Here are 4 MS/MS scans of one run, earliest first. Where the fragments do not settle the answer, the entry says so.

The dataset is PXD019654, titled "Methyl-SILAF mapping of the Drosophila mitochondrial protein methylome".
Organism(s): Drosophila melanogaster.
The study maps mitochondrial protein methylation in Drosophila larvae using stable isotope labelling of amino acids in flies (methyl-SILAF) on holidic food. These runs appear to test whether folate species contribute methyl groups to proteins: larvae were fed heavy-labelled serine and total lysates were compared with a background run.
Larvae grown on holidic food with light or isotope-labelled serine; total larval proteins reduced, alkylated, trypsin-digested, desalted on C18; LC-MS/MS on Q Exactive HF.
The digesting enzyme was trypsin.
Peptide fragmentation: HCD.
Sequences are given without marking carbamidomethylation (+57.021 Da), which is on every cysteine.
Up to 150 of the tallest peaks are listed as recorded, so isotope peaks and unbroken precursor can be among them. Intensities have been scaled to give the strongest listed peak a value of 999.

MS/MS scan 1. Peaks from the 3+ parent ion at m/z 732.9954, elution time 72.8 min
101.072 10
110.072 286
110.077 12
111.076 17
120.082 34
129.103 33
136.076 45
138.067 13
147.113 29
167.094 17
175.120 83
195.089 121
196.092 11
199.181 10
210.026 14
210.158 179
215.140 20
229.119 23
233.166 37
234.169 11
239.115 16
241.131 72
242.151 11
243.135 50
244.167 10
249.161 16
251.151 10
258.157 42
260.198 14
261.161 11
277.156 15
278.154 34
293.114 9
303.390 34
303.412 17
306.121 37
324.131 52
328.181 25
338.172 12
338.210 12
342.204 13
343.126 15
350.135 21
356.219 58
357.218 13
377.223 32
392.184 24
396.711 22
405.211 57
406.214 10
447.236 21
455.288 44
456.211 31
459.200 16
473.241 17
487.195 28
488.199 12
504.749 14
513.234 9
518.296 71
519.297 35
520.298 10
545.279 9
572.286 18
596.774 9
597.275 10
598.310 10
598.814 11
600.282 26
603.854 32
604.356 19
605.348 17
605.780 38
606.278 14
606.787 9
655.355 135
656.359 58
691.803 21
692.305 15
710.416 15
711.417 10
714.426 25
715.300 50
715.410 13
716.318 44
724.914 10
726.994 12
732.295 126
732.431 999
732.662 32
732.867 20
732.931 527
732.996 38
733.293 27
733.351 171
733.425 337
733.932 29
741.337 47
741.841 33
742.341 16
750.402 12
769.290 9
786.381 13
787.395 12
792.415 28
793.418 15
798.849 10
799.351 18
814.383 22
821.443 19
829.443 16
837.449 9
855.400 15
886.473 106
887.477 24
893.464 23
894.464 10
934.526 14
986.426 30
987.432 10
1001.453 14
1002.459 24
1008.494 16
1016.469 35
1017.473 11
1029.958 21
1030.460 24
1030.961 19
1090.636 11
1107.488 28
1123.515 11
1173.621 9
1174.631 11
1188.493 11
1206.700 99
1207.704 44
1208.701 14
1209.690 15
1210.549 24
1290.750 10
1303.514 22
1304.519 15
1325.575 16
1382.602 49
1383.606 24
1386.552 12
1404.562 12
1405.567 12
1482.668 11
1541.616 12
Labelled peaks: 175.120 (y1 +R), 405.211 (y3 +TE), 518.296 (y4 +L), 655.355 (y5 +H), 328.181 (y5^2), 792.415 (y6 +H), 396.711 (y6^2), 893.464 (y7 +T), 447.236 (y7^2), 1008.494 (y8 +D), 504.749 (y8^2), 1123.515 (y9 +D), 1210.549 (y10 +S), 605.780 (y10^2), 1325.575 (y11 +D), 1382.602 (y12 +G), 691.803 (y12^2), 741.337 (y13^2 +V), 798.849 (y14^2 +D), 855.400 (y15^2 +L), 1001.453 (y17^2 +EY), 1029.958 (y18^2 +G), 195.089 (b2 +HG), 324.131 (b3 +E), 487.195 (b4 +Y), 600.282 (b5 +L), 814.383 (b7 +DV), 986.426 (b9 +GD), 1188.493 (b11 +SD), 1303.514 (b12 +D), 1404.562 (b13 +T), 1541.616 (b14 +H), 596.774 (y10-18^2), 306.121 (b3-18), 1386.552 (b13-18), 167.094 (a2), 459.200 (a4), 572.286 (a5), 786.381 (a7), 732.662 (precursor^3), 215.140 (internal-LT), 229.119 (internal-LD), 239.115 (internal-TH), 249.161 (internal-YL-28), 251.151 (internal-HL), 277.156 (internal-YL), 293.114 (internal-EY), 350.135 (internal-GEY), 392.184 (internal-YLD), 110.072 (Imm-H), 136.076 (Imm-Y), 111.076 (Imm-H+i), 196.092 (b2+i), 406.214 (y3+i), 488.199 (b4+i), 519.297 (y4+i), 520.298 (y4+2i), 597.275 (y10-18^2+i), 606.278 (y10^2+i), 656.359 (y5+i), 692.305 (y12^2+i), 732.996 (precursor^3+i), 741.841 (y13^2+i), 742.341 (y13^2+2i), 793.418 (y6+i), 799.351 (y14^2+i), 894.464 (y7+i), 987.432 (b9+i), 1030.460 (y18^2+i), 1030.961 (y18^2+2i), 1304.519 (b12+i), 1383.606 (y12+i), 1405.567 (b13+i)
Possible peptides: {"HGEYLDVGDSDDTHHLTER with an M+1 precursor": 0.99}
Backbone bonds with an ion: 17 of 18; Order taken from the database: T17-E18

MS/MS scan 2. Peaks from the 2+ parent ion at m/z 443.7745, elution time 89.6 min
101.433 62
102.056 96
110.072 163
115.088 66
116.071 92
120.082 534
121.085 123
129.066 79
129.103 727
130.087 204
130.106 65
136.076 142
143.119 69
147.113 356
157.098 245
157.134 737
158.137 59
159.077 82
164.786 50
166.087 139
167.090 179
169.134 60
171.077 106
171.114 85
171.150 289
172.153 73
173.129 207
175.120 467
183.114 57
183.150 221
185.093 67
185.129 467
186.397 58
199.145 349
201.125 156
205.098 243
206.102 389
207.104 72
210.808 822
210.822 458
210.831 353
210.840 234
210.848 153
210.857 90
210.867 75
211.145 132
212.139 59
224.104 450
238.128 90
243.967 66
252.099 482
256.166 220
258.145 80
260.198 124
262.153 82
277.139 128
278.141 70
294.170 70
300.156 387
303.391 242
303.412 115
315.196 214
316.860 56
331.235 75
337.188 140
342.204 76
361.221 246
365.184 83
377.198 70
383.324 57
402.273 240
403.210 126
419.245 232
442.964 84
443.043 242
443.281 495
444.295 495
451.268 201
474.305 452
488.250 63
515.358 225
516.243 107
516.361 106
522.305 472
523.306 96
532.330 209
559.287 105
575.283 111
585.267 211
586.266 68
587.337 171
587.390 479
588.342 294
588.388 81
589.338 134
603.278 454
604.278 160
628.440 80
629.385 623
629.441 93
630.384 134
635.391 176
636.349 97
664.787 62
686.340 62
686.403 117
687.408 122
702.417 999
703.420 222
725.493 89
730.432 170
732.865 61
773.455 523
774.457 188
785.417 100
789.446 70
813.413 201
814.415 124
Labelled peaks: 175.120 (y1 +R), 262.153 (y2 +S), 361.221 (y3 +V), 474.305 (y4 +L), 587.390 (y5 +L), 702.417 (y6 +D), 773.455 (y7 +A), 185.129 (b2 +LA), 300.156 (b3 +D), 157.134 (a2), 342.204 (internal-DLL), 158.137 (a2+i), 588.388 (y5+i), 703.420 (y6+i), 774.457 (y7+i)
Possible peptides: {"LADLLVSR": 0.99}
Mass error: +6.9 ppm; Backbone bonds with an ion: 7 of 7; Order taken from the database: none

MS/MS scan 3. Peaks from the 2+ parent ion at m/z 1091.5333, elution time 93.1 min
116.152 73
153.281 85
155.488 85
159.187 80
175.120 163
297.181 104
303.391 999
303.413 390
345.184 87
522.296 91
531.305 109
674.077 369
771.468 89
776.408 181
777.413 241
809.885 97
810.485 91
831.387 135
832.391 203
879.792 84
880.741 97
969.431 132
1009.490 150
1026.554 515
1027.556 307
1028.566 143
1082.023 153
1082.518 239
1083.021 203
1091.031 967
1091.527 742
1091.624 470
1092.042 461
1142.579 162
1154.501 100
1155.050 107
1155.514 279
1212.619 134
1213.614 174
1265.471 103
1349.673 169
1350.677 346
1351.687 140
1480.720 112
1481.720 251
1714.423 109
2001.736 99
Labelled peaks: 175.120 (y1 +R), 531.305 (y4 +GWL), 776.408 (y7 +TGS), 1026.554 (y9 +HI), 1212.619 (y11 +AD), 1349.673 (y12 +H), 1480.720 (y13 +M), 831.387 (b7), 1154.501 (b10 +HAD), 1082.023 (precursor-17^2), 777.413 (y7+i), 832.391 (b7+i), 1027.556 (y9+i), 1028.566 (y9+2i), 1082.518 (precursor-17^2+i), 1083.021 (precursor-17^2+2i), 1155.514 (b10+i), 1213.614 (y11+i), 1350.677 (y12+i), 1351.687 (y12+2i), 1481.720 (y13+i)
Possible peptides: {"YAINTHMHADHITGSGWLR with an M+2 precursor": 0.85}
Backbone bonds with an ion: 7 of 18; Order taken from the database: Y1-H6, A9-D10, H11-I12, T13-S15, G16-L18

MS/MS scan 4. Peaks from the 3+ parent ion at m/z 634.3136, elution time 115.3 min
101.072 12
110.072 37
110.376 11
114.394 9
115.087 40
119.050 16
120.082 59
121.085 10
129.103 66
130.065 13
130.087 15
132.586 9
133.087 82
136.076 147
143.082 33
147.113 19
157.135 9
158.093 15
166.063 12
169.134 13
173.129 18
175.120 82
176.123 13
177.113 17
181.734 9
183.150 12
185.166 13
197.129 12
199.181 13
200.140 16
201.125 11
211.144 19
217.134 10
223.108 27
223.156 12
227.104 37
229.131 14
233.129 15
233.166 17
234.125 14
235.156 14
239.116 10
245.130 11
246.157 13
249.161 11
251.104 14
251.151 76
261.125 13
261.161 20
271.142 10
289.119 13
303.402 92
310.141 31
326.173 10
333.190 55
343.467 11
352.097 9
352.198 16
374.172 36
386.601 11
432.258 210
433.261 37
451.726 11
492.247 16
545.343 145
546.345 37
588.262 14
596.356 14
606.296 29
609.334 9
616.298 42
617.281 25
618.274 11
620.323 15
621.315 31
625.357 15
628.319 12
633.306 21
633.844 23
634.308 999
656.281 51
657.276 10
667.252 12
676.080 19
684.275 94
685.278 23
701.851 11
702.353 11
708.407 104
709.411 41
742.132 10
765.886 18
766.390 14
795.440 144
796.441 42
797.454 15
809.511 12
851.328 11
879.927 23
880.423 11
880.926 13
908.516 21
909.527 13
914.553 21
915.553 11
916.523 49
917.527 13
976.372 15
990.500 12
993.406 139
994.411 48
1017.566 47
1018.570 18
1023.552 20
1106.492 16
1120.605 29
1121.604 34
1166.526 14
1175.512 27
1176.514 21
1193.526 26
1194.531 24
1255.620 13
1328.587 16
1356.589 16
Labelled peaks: no ion series assigned
Possible peptides: not identified